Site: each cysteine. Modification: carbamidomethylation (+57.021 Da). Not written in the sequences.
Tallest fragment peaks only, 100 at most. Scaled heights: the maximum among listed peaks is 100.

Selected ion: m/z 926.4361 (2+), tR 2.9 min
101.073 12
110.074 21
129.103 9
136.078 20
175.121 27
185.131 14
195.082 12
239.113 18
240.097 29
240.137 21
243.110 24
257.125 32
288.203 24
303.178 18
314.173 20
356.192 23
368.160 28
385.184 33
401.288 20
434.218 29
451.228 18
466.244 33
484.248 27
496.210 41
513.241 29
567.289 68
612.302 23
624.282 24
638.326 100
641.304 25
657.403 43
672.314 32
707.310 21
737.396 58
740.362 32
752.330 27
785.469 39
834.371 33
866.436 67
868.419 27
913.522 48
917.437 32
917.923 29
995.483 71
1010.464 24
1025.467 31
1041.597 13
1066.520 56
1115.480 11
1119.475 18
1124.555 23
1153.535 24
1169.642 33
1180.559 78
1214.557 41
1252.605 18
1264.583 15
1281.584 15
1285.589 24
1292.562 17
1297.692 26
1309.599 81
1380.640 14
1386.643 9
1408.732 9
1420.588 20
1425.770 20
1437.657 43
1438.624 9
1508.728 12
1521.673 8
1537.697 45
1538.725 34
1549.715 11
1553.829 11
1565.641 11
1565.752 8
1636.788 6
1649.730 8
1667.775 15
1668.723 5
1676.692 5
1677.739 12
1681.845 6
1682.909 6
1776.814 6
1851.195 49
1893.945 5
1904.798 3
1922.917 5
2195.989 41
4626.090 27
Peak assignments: Y immonium (136.078), y1 (175.121), b2 (185.131), y2 (303.178), b3 (314.173), y3 (466.244), y4 (567.289), y5 (638.326), b6 (672.314), y6 (737.396), y14++ (834.371), y7 (866.436), parent-H2O++ (917.437), parent-NH3++ (917.923), y8 (995.483), y9 (1066.520), b10 (1115.480), y10 (1180.559), b11 (1214.557), b12 (1285.589), y11-NH3 (1292.562), y11 (1309.599), b13 (1386.643), y12 (1437.657), y13-NH3 (1521.673), y13 (1538.725), b14 (1549.715), y14-H2O (1649.730), y14 (1667.775), b15 (1677.739)
Likeliest peptide: IAETQENAEEVATYQR - confident
Monoisotopic mass: 1850.8646 Da | Error: -3.8 ppm | Measured neutral mass: 1850.858 Da | Residues the ladder does not order: I1-A2

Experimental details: Sample details: organism: Hordeum vulgare; strain: Golden Promise; material: embryo; extract: phosphopeptide enrichment (HAMMOC, titania). Peptides were produced with trypsin as the protease. Data were collected on TripleTOF 5600.